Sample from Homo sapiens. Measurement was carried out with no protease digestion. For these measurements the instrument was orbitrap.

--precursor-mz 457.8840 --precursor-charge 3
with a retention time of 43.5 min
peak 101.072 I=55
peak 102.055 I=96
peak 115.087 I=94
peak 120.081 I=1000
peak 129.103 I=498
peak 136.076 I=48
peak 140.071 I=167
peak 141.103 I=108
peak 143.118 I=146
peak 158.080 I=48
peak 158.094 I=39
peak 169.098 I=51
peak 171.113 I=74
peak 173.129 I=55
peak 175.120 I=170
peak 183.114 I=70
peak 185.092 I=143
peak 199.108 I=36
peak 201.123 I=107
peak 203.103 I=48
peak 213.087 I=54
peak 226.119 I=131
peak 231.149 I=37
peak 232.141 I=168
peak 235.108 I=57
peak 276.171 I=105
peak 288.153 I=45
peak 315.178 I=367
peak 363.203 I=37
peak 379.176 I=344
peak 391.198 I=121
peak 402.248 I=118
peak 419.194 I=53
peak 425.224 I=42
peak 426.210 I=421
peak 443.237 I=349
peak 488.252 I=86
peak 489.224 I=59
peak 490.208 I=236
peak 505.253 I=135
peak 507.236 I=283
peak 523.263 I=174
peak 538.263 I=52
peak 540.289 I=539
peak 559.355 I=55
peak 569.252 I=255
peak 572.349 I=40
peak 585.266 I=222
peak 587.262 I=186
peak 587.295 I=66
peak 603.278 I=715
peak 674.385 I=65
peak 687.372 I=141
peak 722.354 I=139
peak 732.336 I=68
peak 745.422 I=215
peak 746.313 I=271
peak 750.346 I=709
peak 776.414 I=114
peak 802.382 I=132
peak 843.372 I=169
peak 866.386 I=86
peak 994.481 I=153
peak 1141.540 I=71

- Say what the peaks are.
  175.120 → y1
232.141 → y2
379.176 → y3
507.236 → y4
866.386 → y7
994.481 → y8
1141.540 → y9
158.094 → y1-NH3
315.178 → y3-CH4SO
443.237 → y4-CH4SO
489.224 → y4-H2O
490.208 → y4-NH3
540.289 → y5-CH4SO
587.262 → y5-NH3
802.382 → y7-CH4SO
213.087 → b2-H2O
488.252 → b4-H2O
603.278 → b5-H2O
750.346 → b6-H2O
102.055 → a1
203.103 → a2
226.119 → PQ internal
276.171 → FK internal
391.198 → FKD internal
538.263 → FKDF internal
101.072 → immonium Q
120.081 → immonium F

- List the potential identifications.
  ETFKDFPQM[Oxidation]GR 99%

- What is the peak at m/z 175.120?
  The peak at m/z 175.120 is the ion y1, which here means the last residue (R), charge 1+.

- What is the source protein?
  Eukaryotic peptide chain release factor GTP-binding subunit ERF3B (GSPT2, Q8IYD1), residues 595 to 605 (not unique: other genes encoding it, 1).

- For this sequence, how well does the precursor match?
  The calculated value is m/z 457.8836, and the resulting error is +0.9 ppm.

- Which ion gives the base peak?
  m/z 120.081 is labelled immonium F, which refers to the immonium ion of phenylalanine.